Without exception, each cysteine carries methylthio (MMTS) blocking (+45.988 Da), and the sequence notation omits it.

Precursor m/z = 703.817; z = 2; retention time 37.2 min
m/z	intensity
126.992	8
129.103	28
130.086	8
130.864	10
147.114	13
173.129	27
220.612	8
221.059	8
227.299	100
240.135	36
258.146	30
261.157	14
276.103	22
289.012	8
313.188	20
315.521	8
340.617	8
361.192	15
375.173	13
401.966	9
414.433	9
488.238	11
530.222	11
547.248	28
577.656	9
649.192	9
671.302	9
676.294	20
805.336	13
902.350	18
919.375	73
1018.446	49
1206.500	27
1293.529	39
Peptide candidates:
1) ISGMVNEEGNDNK - very high, 99%
Molecular formula: C55H91N17O24S; Explained intensity: 65%; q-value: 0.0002; Measured neutral mass: 1405.619 Da
Matched peaks:
126.992	8	none
129.103	28	y1-H2O
130.086	8	y1-NH3
130.864	10	none
147.114	13	y1
173.129	27	a2
220.612	8	none
221.059	8	none
227.299	100	none
240.135	36	b3-H2O
258.146	30	b3
261.157	14	y2
276.103	22	internal-SGM
289.012	8	none
313.188	20	none
315.521	8	none
340.617	8	none
361.192	15	none
375.173	13	internal-SGMV
401.966	9	none
414.433	9	none
488.238	11	none
530.222	11	y5-NH3
547.248	28	y5
577.656	9	none
649.192	9	none
671.302	9	none
676.294	20	y6
805.336	13	y7
902.350	18	y8-NH3
919.375	73	y8
1018.446	49	y9
1206.500	27	y11
1293.529	39	y12

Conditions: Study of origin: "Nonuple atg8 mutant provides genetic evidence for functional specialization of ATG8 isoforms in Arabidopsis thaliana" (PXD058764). Material from Arabidopsis thaliana was analysed. Sample details: strain: Col-0; material: seedlings, 7-day-old; extract: streptavidin pull-down of biotinylated proteins, on-bead trypsin digest. enzyme=trypsin. Instrument = Orbitrap Exploris 480; fragmentation = HCD.